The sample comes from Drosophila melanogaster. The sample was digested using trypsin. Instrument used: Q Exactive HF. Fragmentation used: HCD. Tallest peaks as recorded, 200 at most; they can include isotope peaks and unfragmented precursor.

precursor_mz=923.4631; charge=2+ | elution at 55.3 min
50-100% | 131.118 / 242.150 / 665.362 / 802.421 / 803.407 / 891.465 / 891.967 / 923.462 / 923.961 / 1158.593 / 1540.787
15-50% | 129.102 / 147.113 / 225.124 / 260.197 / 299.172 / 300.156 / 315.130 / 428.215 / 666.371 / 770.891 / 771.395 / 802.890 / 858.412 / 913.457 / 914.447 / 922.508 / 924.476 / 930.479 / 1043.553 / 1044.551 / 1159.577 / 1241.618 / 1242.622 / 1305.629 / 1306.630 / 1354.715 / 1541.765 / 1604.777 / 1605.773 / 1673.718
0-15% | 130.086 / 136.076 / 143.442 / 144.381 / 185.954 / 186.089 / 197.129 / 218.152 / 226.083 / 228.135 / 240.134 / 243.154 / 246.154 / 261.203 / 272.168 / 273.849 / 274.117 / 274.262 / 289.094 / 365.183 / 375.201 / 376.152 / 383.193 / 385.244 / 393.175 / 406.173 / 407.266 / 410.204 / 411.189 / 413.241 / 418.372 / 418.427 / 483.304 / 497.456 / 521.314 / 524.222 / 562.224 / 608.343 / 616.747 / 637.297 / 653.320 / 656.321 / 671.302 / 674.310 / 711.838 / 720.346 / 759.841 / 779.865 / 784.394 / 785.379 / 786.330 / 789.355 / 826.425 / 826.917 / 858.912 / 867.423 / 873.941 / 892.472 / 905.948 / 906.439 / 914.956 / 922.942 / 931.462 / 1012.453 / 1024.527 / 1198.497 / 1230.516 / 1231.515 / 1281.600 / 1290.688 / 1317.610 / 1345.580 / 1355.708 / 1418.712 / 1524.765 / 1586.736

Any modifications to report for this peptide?
Yes, record oxidation on M6.

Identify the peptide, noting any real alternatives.
LQGELM[+15.9949]DLQHGSNFLK (99%)

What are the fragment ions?
y(1)-18	129.102
y(1)-17	130.086
y(1)	147.113
int(QG)	186.089
b(2)-17	225.124
b(2)	242.150
b(2) 13C	243.154
y(2)	260.197
y(2) 13C	261.203
b(3)	299.172
int(GEL)	300.156
int(QGE)	315.130
int(NFL)	375.201
int(LM[+15.9949]D)	376.152
int(GSNF)	406.173
y(3)	407.266
b(4)-18	410.204
b(4)-17	411.189
b(4)	428.215
y(4)	521.314
y(5)	608.343
y(11)^2	653.320
y(6)	665.362
y(6) 13C	666.371
b(6)-17	671.302
y(14)-64^2	770.891
y(14)-64^2 13C	771.395
b(7)-17	786.330
y(7)	802.421
y(14)^2	802.890
y(15)-17^2	858.412
y(15)-17^2 13C	858.912
precursor-64^2	891.465
precursor-64^2 13C	891.967
precursor-64^2 13C2	892.472
y(8)-17	913.457
precursor^2	923.462
precursor^2 13C	923.961
y(8)	930.479
y(9)	1043.553
y(9) 13C	1044.551
y(10)	1158.593
y(11)	1305.629
y(11) 13C	1306.630
y(12)-64	1354.715
y(12)-64 13C	1355.708
y(12)	1418.712
y(14)-64	1540.787
b(14)	1586.736
y(14)	1604.777
y(14) 13C	1605.773

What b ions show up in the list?
b2, b3, b4 and b14.

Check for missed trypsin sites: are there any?
Count: 0.

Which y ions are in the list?
y1, y2, y3, y4, y5, y6, y7, y8, y9, y10, y11, y12 and y14.